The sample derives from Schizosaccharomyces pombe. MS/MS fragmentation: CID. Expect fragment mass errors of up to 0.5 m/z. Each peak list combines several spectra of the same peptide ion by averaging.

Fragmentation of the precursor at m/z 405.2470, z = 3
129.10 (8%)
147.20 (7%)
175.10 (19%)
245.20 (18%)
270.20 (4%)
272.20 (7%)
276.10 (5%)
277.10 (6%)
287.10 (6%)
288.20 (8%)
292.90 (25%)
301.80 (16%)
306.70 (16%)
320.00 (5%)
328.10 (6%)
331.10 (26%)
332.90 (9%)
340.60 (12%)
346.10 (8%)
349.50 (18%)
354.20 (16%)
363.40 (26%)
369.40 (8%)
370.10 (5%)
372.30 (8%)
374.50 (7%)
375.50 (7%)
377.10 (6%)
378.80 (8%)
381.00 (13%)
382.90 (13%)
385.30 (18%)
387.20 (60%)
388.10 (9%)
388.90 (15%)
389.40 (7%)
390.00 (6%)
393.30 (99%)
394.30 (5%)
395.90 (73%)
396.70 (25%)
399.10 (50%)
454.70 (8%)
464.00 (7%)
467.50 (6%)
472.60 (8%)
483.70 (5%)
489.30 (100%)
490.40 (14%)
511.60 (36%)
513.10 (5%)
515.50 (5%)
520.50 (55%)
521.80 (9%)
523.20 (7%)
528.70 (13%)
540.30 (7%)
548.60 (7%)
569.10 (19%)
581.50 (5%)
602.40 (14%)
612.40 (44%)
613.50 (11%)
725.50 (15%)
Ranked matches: {"SSLKPVLSNLR": "99%"}
Mods: none
Chemical formula: C53H96N16O16
Calculated mass: 1212.7190 Da
Matched intensity: 38%
Bond coverage: 2 of 10
Protein match: Large ribosomal subunit protein mL49 (img2, Q10139)
Residues: 3-13
Species: Schizosaccharomyces pombe
Order taken from the database: S1-V6, S8-R11
Annotated peaks: 147.20: a2, 175.10: y1 or b2, 245.20: y4++, 288.20: y2 or b3, 292.90: y5-H2O++, 301.80: y5++, 306.70: b6++, 363.40: b7++, 489.30: y4, 490.40: y4 isotope, 511.60: b10-H2O++ or y9-H2O++, 520.50: y9++ or b10++, 602.40: y5, 612.40: b6, 613.50: b6 isotope, 725.50: b7